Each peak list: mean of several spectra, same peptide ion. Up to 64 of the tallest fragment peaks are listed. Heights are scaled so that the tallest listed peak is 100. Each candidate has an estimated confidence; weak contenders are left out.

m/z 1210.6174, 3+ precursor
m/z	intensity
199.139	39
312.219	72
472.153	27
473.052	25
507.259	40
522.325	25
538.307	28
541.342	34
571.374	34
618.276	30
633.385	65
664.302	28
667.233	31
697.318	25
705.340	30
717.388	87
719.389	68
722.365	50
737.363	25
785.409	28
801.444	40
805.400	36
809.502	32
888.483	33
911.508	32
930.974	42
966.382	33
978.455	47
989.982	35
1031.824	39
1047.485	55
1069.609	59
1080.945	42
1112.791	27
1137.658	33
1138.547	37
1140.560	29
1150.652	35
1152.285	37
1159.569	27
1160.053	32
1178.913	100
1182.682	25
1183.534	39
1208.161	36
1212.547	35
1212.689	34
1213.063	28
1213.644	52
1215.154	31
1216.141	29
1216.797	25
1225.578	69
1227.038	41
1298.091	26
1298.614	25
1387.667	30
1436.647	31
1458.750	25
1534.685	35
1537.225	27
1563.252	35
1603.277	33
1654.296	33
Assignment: VLVLDGVIQVTERDEC(cam)AYQEMITHLPLC(cam)SIK - 90%
Modified residues: carbamidomethylation on C16 and carbamidomethylation on C28
Elemental formula: C158H261N41O50S3
Bonds covered: 8 of 30
Assignments:
| m/z | ion |
|---|---|
| 312.219 | b3+ |
| 507.259 | y4+ |
| 522.325 | b5-H2O+ |
| 717.388 | y6+ |
| 785.409 | y13++ |
| 809.502 | b8+ |
| 1137.658 | b11+ |
| 1159.569 | b20++ |
| 1160.053 | b20++ 13C |
| 1458.750 | y24-H2O++ |
| 1537.225 | y26-NH3++ |
| 1603.277 | y27++ |

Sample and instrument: organism=Zea mays. Fragment ions were generated by CID.